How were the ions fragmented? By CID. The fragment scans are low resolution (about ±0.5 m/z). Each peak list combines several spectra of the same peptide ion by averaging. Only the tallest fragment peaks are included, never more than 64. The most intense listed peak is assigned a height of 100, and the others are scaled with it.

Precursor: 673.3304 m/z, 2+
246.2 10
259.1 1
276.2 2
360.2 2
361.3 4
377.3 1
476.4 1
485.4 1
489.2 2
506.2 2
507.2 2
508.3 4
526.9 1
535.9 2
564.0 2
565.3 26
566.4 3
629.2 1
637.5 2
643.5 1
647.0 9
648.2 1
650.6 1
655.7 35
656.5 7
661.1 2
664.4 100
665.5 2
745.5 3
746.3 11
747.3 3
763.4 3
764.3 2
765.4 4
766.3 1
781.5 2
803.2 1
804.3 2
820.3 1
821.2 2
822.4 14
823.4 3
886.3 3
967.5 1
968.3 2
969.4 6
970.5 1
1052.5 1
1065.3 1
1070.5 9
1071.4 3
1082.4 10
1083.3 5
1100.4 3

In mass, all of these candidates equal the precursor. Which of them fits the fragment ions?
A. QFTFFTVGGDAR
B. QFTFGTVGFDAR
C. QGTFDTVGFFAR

Answer: B
b and y ions matched in the spectrum: 10 for A, 15 for B and 3 for C.

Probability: 99%
Explained peaks: 246.2 = y_2, 276.2 = b_2, 361.3 = y_3, 508.3 = y_4, 565.3 = y_5, 566.4 = y_5 13C, 763.4 = b_7-H2O, 765.4 = y_7, 766.3 = y_7 13C, 822.4 = y_8, 823.4 = y_8 13C, 969.4 = y_9, 970.5 = y_9 13C, 1070.5 = y_10, 1071.4 = y_10 13C, 1082.4 = b_10-H2O, 1083.3 = b_10-H2O 13C, 1100.4 = b_10